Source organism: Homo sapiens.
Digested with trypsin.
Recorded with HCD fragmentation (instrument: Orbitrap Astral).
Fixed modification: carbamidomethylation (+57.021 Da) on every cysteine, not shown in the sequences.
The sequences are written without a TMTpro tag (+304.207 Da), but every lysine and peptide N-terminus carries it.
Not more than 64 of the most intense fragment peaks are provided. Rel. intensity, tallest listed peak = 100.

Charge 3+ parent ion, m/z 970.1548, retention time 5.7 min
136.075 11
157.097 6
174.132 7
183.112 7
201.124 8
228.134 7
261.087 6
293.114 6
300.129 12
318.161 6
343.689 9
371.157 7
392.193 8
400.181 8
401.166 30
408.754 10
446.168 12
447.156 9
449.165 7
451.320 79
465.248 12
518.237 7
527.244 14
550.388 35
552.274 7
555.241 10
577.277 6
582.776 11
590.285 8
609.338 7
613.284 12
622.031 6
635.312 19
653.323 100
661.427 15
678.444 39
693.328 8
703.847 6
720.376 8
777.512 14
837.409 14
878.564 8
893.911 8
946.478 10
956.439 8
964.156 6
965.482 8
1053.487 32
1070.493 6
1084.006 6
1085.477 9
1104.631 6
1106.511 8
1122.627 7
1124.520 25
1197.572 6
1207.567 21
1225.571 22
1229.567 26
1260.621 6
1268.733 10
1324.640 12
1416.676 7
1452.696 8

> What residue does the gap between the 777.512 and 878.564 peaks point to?
gap=101.052; residue=threonine (T); residue mass=101.048

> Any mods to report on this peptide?
Negative.

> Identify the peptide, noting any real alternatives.
CSTPSTDATVQGNYEDTVQVK, probability 99%

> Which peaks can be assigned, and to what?
653.323 b3, 451.320 y1, 678.444 y3, 550.388 y2, 1053.487 b7, 401.166 int(PSTD), 1124.520 b8, 1225.571 b9, 1207.567 b9-H2O, 635.312 b3-H2O, 661.427 y3-NH3, 837.409 b5, 777.512 y4, 300.129 int(QGN), 465.248 b1, 1324.640 b10, 136.075 Y immonium, 878.564 y5, 1106.511 b8-H2O, 720.376 y10-NH3^2, 201.124 int(TV), 1452.696 b11, 183.112 int(TV-H2O), 1122.627 y7, 228.134 int(VQ), 552.274 b2, 293.114 int(YE), 1197.572 a9, 1104.631 y7-H2O, 964.156 parent-H2O^3

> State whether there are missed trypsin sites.
It has none.